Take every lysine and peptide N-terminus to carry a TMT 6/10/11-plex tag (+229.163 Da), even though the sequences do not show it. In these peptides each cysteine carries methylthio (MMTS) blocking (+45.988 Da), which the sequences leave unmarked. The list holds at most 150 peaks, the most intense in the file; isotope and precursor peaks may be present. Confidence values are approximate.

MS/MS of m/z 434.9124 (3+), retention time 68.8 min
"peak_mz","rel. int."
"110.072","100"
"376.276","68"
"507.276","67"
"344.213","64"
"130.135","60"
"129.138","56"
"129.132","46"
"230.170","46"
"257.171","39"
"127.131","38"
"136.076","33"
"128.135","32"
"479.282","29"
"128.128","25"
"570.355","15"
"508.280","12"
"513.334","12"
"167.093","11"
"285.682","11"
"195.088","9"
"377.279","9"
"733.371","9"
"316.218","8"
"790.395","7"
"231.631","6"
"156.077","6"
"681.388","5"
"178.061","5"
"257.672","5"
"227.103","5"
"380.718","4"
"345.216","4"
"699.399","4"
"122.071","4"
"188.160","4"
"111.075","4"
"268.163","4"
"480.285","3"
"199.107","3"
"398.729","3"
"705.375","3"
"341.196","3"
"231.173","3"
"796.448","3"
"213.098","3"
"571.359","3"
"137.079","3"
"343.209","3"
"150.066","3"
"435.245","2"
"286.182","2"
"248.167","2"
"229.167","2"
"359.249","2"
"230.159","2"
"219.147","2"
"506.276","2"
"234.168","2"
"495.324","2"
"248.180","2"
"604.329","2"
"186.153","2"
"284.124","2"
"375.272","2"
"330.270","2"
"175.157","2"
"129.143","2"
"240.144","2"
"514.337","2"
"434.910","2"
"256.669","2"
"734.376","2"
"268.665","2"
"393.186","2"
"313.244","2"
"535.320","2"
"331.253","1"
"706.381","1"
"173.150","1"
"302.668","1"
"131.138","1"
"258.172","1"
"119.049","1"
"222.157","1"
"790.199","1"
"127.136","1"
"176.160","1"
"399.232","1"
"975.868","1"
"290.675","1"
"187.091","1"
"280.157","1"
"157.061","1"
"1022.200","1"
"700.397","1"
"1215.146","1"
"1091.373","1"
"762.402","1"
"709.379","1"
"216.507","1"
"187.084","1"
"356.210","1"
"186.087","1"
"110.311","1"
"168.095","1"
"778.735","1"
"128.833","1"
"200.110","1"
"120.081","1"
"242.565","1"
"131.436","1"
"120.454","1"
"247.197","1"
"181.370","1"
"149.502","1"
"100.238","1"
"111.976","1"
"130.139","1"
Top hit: NYPEGHK (very high, 99%)
Theoretical neutral mass: 1301.7134 Da | Error: +1.5 ppm | Intensity explained: 89% | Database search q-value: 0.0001 | Protein match: NADH dehydrogenase [ubiquinone] flavoprotein 2, mitochondrial (NDUFV2, G1SY50) | Organism: Oryctolagus cuniculus | Observed mass: 1301.715 Da
Ions assigned:
110.072: H immonium
111.075: H immonium iso1
127.131: reporter
127.136: reporter
128.128: reporter
128.135: reporter
129.132: reporter
129.138: reporter
129.143: reporter
130.135: reporter
130.139: reporter
131.138: reporter
136.076: Y immonium
137.079: Y immonium iso1
167.093: int(GH-CO)
168.095: int(GH-CO) iso1
195.088: int(GH)
199.107: int(PE-CO)
200.110: int(PE-CO) iso1
227.103: int(PE)
230.170: whole tag
231.173: whole tag iso1
257.171: y2 2+
257.672: y2 2+ iso1
258.172: y2 2+ iso2
284.124: int(PEG)
285.682: y3 2+
286.182: y3 2+ iso1
316.218: a1
341.196: y4-H2O 2+
344.213: b1
345.216: b1 iso1
359.249: y1-NH3
376.276: y1
377.279: y1 iso1
398.729: y5 2+
399.232: y5 2+ iso1
434.910: precursor 3+
435.245: precursor 3+ iso1
479.282: a2
480.285: a2 iso1
495.324: y2-H2O
507.276: b2
508.280: b2 iso1
513.334: y2
514.337: y2 iso1
570.355: y3
571.359: y3 iso1
604.329: b3
681.388: y4-H2O
699.399: y4
700.397: y4 iso1
705.375: a4
706.381: a4 iso1
733.371: b4
734.376: b4 iso1
762.402: a5
790.395: b5
796.448: y5

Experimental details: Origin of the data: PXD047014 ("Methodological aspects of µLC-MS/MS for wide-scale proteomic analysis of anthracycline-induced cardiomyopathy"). The sample was obtained from Oryctolagus cuniculus. Sample details: strain: New Zealand White; material: left ventricular myocardium; tmt channels: daunorubicin-treated and saline control, 3 animals each. Protease used: trypsin. The fragmentation method was HCD, and the measurements were made on Q Exactive.